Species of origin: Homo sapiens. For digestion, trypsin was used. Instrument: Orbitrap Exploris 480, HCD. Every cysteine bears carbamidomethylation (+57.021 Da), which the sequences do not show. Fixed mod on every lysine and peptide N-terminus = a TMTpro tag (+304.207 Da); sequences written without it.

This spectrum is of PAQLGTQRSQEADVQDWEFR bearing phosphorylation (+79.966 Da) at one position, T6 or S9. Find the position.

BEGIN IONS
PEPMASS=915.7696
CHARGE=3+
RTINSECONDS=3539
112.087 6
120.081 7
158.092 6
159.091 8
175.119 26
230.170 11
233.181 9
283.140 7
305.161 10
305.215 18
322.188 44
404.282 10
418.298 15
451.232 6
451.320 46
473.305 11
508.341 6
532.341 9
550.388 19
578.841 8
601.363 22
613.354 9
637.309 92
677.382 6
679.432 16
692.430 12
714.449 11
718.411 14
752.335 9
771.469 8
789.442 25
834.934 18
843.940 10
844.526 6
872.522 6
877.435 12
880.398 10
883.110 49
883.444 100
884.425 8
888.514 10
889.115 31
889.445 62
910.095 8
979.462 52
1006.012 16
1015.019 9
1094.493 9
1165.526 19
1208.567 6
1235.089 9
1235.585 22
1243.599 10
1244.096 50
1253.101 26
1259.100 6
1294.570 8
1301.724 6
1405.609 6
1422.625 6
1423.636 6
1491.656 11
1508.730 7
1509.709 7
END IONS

The evidence from b8++ at 578.841 and b6 at 872.522 fits S9 and not T6. S9 bears the modification, and the peptide is PAQLGTQRS[+79.9663]QEADVQDWEFR.

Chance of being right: 99%
Fragment matches: imm. R-NH3 = 112.09, imm. F = 120.08, y1-NH3 = 158.09, imm. W = 159.09, y1 = 175.12, y2-NH3 = 305.16, whole tag = 305.22, y2 = 322.19, y3 = 451.23, b2 = 473.31, b8++ = 578.84, b3 = 601.36, b9-H3PO4++ = 613.35, y4 = 637.31, b10-H3PO4++ = 677.38, b4 = 714.45, y5 = 752.34, b5 = 771.47, b13-H3PO4++ = 834.93, a6 = 844.53, b6 = 872.52, y6 = 880.40, precursor-H3PO4+++ = 883.11, precursor-H3PO4+++ 13C = 883.44, precursor-NH3+++ = 910.10, y7 = 979.46, b16-H3PO4++ = 1006.01, y8 = 1094.49, y9 = 1165.53, y10 = 1294.57, y11-NH3 = 1405.61, y11 = 1422.63, y11 13C = 1423.64, y12-H3PO4 = 1491.66